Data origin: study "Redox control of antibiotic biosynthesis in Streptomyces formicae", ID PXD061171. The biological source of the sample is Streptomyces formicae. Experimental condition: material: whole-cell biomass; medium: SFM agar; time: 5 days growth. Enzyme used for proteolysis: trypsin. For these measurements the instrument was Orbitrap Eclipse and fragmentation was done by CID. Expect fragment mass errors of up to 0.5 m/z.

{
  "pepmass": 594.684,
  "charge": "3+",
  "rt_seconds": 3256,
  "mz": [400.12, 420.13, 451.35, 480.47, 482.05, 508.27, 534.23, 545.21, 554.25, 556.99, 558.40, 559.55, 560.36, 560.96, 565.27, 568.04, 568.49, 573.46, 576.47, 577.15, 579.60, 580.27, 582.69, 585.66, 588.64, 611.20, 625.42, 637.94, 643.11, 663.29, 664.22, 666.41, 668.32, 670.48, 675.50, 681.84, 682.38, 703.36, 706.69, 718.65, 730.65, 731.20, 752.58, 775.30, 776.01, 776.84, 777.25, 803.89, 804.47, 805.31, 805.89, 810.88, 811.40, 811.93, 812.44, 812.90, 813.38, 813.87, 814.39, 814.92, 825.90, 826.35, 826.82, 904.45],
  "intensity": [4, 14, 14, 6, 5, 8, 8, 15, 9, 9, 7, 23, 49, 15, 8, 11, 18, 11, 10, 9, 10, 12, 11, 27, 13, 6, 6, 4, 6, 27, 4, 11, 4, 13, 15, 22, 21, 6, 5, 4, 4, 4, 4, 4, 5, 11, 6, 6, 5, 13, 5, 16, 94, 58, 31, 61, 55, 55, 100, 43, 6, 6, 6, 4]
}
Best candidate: [+304.2071]-DQDAAVSALRK[+304.2071]
Est. probability: 90%
Modifications: a TMTpro tag on the N-terminus and a TMTpro tag on K11
Molecular formula: C64[13C]14H134N18[15N]4O24
Calculated mass: 1781.0292 Da
Explained intensity: 15%
Cleavages seen: 5 of 10
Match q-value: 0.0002
Source protein: Oligopeptide ABC transporter, periplasmic oligopeptide-binding protein OppA (KY5_5861c, A0A291QGP2)
Protein positions: 261-271
Species: Streptomyces formicae
Measured neutral mass: 1781.030 Da
Fragment assignments: [(451.35, "y1+"), (560.36, "y8++"), (681.84, "y10++"), (420.13, "b1+"), (663.29, "b3+"), (805.31, "b5+"), (904.45, "b6+"), (666.41, "b10++"), (664.22, "b3+ M+1")]